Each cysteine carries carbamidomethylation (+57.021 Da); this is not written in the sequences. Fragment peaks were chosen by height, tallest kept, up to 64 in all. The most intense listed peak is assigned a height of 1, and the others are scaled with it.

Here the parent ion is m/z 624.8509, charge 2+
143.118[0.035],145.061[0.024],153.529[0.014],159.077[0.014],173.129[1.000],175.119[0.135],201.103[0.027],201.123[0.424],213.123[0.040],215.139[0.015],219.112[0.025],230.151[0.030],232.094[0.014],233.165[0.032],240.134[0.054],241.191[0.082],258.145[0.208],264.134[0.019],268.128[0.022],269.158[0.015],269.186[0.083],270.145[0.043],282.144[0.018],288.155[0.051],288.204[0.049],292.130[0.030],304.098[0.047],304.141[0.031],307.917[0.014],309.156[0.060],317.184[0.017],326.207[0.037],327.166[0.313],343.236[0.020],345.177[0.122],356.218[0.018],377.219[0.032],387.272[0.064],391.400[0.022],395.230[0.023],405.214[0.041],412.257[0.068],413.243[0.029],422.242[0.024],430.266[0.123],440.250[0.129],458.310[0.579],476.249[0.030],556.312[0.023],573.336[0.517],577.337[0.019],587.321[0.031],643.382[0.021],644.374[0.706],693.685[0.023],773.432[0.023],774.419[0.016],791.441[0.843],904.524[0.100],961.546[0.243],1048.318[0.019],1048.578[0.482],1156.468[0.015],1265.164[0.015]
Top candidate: SLSGLFAN[+0.9840]AVLR 99%
Modifications: deamidation on N8
Elemental formula: C56H93N15O17
Precursor error: -0.1 ppm
Bonds covered: 10 of 11
Measured neutral mass: 1247.687 Da
Stretches of unproven order: S1-L2
Peaks accounted for:
  175.119 y1 +R
  288.204 y2 +L
  387.272 y3 +V
  458.310 y4 +A
  573.336 y5 +N[+0.9840]
  644.374 y6 +A
  791.441 y7 +F
  904.524 y8 +L
  961.546 y9 +G
  1048.578 y10 +S
  201.123 b2 +SL
  288.155 b3 +S
  345.177 b4 +G
  556.312 y5-NH3
  774.419 y7-NH3
  270.145 b3-H2O
  327.166 b4-H2O
  440.250 b5-H2O
  587.321 b6-H2O
  173.129 a2
  317.184 a4
  145.061 internal SG
  219.112 internal FA
  240.134 internal LSG-H2O
  258.145 internal LSG
  405.214 internal SGLF

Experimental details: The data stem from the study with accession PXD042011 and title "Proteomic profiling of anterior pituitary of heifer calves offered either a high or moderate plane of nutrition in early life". The analysed material came from Bos taurus. Experimental condition: material: anterior pituitary; time: 21 weeks of age. Cleavage enzyme: trypsin. Instrument: Q Exactive HF; fragmentation: HCD.